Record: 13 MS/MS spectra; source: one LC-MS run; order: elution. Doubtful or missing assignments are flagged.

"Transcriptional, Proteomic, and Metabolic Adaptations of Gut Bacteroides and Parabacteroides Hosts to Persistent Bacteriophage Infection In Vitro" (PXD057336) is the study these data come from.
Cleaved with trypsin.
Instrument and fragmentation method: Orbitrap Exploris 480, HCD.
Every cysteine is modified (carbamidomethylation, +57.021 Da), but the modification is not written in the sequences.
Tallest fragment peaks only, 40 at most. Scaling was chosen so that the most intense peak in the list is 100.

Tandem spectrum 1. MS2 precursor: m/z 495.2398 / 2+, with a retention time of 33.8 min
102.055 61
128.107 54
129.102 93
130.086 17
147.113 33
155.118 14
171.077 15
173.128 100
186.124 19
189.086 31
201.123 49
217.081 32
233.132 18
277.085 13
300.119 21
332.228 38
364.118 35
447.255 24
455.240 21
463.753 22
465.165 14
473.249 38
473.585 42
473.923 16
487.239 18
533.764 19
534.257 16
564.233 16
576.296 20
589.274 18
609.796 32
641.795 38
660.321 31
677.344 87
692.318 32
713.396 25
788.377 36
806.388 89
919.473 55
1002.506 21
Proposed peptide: unknown
Several fragments fit a peptide of similar m/z: VTSEM[Oxidation]IETEDGKK (3+), giving 147.11 y1+, 201.12 b2+, 332.23 y3+, 447.26 y4+, 564.23 b5+, 576.30 y5+, 677.34 y6+, 806.39 y7+, 919.47 y8+

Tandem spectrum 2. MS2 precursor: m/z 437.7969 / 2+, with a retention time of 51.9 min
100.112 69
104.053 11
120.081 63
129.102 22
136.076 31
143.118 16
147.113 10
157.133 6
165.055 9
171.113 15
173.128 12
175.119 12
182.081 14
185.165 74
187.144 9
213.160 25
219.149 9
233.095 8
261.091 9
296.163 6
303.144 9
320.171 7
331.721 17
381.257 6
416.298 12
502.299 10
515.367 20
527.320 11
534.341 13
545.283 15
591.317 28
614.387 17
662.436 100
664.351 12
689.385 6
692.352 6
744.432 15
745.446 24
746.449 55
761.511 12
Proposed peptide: LVFVIRK
Assignment confidence: 85%
Also possible: none in contention
Molecular formula: C43H75N11O8
Error: -0.9 ppm
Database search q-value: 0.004
What each peak is: 120.08 immonium F, 129.10 y1-H2O+, 147.11 y1+, 185.17 a2+, 213.16 b2+, 331.72 y5++, 381.26 y6++, 416.30 y3+, 515.37 y4+, 662.44 y5+, 761.51 y6+

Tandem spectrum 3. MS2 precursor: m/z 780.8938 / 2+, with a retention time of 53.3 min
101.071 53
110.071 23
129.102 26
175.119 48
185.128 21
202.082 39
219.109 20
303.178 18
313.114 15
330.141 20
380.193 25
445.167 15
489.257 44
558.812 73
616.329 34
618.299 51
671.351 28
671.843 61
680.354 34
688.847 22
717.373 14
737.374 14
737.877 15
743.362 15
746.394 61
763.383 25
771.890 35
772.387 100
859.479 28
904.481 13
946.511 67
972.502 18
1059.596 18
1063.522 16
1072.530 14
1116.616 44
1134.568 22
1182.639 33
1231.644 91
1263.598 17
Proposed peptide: no confident match

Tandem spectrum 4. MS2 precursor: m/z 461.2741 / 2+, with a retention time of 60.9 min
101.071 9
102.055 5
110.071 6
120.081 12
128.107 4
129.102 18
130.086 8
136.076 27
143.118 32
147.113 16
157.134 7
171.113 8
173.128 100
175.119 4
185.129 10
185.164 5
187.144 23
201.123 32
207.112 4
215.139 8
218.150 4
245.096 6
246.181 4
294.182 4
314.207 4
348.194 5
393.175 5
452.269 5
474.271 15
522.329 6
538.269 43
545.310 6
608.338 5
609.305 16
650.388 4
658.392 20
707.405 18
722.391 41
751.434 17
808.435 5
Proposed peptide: GLTQYLVK
Assignment confidence: 80%
Also possible: none in contention
What each peak is: 101.07 immonium Q, 129.10 y1-H2O+, 130.09 y1-NH3+, 136.08 immonium Y, 143.12 a2+, 147.11 y1+, 171.11 b2+, 246.18 y2+, 393.18 internal TQY, 452.27 prec-H2O++, 522.33 y4+, 650.39 y5+, 751.43 y6+
Likely co-fragmented peptide: TVLAPM[Oxidation]FK (2+), giving 201.12 b2+, 294.18 y2+, 314.21 b3+, 538.27 y4+, 609.31 y5+, 722.39 y6+

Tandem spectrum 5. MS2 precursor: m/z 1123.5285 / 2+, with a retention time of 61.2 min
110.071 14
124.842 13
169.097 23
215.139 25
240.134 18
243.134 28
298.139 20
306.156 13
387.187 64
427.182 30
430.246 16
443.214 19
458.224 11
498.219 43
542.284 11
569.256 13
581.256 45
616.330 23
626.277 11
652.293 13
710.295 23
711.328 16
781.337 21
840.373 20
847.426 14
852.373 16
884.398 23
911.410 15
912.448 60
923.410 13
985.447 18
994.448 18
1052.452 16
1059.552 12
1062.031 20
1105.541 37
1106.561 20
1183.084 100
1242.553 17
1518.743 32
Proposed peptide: unidentified

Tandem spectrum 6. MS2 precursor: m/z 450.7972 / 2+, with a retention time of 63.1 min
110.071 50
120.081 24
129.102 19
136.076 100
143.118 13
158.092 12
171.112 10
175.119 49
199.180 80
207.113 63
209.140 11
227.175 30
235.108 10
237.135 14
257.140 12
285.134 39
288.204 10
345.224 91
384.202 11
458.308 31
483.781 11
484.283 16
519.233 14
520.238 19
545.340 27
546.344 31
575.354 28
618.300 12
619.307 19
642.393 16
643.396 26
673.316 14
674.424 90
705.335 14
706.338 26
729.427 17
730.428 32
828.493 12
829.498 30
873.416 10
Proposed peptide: IIVTSVLR
Assignment confidence: 65%
Also possible: none in contention
What each peak is: 158.09 y1-NH3+, 175.12 y1+, 199.18 a2+, 227.18 b2+, 288.20 y2+, 575.35 y5+, 674.42 y6+
Likely co-fragmented peptide: AYFHVSPSIGIR (3+), giving 235.11 b2+, 345.22 y3+, 458.31 y4+, 519.23 b4+, 545.34 y5+, 618.30 b5+, 642.39 y6+, 705.34 b6+, 729.43 y7+, 828.49 y8+

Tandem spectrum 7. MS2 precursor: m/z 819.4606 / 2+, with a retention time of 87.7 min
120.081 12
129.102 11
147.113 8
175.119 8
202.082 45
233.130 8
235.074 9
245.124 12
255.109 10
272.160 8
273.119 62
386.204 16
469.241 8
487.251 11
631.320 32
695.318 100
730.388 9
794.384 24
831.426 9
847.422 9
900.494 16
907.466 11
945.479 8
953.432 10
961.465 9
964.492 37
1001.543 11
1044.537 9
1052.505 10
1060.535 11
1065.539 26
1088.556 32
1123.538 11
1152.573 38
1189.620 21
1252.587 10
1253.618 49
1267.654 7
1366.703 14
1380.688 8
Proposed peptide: none found
Several fragments fit a peptide of similar m/z: NSALTSTGLVPFM[Oxidation]ER (2+), giving 175.12 y1+, 202.08 b2+, 273.12 b3+, 386.20 b4+, 487.25 b5+, 695.32 y5+, 794.38 y6+, 907.47 y7+, 964.49 y8+, 1065.54 y9+, 1152.57 y10+, 1253.62 y11+, 1366.70 y12+

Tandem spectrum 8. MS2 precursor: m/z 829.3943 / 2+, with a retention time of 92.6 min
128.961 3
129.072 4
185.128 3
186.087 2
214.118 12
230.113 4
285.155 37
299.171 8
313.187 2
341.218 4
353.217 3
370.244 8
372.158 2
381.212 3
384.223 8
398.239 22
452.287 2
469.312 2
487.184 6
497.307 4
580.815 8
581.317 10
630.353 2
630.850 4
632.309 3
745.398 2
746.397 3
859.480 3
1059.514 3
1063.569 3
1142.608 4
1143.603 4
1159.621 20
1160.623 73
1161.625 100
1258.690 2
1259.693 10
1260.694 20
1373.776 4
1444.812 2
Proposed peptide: unidentified
Several fragments fit a peptide of similar m/z: VNAIVPGFLLTNQNR (2+), giving 214.12 b2+, 285.16 b3+, 398.24 b4+, 497.31 b5+, 632.31 y5+, 745.40 y6+, 1159.62 y10+, 1258.69 y11+

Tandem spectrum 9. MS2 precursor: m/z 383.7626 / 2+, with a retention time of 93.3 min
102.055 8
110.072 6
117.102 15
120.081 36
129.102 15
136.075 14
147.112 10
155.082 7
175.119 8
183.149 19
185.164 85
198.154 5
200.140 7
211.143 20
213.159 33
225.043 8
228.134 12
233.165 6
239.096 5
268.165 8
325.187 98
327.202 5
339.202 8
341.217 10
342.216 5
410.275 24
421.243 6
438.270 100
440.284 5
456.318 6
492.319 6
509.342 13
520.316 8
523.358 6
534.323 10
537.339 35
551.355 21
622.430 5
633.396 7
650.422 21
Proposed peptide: unidentified

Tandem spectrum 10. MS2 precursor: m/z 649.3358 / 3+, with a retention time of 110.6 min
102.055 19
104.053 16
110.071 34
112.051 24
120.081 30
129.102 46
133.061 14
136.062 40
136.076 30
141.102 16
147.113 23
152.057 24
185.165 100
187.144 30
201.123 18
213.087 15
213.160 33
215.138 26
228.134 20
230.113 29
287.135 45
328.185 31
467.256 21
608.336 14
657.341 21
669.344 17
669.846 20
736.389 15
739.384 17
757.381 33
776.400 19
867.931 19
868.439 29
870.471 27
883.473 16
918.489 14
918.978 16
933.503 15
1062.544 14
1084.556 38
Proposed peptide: none found

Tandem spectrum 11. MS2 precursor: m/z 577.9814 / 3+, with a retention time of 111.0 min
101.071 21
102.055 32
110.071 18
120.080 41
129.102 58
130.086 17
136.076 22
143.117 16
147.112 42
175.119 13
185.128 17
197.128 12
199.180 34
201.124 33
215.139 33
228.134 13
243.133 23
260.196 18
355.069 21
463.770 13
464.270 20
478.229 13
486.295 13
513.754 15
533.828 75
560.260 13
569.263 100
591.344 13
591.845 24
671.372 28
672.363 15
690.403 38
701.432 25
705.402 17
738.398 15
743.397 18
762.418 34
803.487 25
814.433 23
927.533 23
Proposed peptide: no peptide assigned

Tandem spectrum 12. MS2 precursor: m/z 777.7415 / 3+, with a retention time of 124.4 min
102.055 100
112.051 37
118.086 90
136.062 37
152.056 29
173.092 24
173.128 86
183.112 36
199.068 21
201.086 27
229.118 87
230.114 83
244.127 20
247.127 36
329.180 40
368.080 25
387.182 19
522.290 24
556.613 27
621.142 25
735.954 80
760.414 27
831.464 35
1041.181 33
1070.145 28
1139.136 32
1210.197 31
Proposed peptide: unassigned

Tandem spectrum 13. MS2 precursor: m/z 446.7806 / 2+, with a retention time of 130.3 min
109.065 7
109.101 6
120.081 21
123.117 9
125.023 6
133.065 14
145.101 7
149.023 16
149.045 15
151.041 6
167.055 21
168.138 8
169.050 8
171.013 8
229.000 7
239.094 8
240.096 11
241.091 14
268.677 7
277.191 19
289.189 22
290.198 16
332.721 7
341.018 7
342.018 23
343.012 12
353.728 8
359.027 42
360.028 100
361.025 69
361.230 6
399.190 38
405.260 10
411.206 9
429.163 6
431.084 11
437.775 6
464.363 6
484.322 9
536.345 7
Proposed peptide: unknown